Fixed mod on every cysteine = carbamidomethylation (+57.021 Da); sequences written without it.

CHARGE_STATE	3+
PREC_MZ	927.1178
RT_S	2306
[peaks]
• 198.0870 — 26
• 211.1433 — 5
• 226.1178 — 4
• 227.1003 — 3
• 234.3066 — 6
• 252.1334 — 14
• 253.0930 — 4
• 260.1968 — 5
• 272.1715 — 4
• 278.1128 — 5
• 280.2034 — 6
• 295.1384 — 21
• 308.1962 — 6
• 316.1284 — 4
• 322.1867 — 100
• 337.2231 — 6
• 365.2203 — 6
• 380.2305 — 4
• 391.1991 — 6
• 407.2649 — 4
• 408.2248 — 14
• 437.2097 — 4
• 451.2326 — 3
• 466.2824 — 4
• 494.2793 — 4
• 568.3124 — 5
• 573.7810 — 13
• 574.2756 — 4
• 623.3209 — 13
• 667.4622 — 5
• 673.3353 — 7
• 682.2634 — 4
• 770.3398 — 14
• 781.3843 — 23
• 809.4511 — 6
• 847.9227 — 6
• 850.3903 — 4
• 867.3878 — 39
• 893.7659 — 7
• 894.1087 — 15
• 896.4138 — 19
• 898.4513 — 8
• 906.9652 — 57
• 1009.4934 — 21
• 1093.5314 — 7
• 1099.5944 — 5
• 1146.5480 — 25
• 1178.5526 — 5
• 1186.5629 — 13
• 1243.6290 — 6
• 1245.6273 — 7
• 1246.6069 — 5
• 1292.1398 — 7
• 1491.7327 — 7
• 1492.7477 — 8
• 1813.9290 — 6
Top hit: (+43.01)-GPPLWEEDPGAKDVVHLDSEKDFR 0.99
Modifications: carbamylation on the N-terminus
Calculated mass: 2778.3249 Da
Bonds covered: 12 of 23
Organism: Homo sapiens
Observed mass: 2778.332 Da
Interpreted peaks: y2 322.1867, y3 437.2097, y6 781.3843, y6^2 391.1991, y7 896.4138, y8 1009.4934, y9 1146.5480, y9^2 573.7810, y10 1245.6273, y10^2 623.3209, y16^2 906.9652, y19^2 1093.5314, y20^2 1186.5629, b2 198.0870, b3 295.1384, b4 408.2248, y16-17^2 898.4513, a4 380.2305, int. PL 211.1433, int. PGA 226.1178, int. PPL 308.1962, int. WE 316.1284, int. DVVH 451.2326, int. PPLW 494.2793, int. PGAKDV 568.3124, int. PLWEED 770.3398

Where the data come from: This sample is of Homo sapiens origin. The sample: material: lung tissue; clinical group: lung squamous cell carcinoma tumor; method: label-free LC-MS/MS, Q Exactive, basic reversed-phase fractionation; fraction: bRPLC fraction 09. Protein digestion was performed with trypsin. Which fragmentation method? HCD.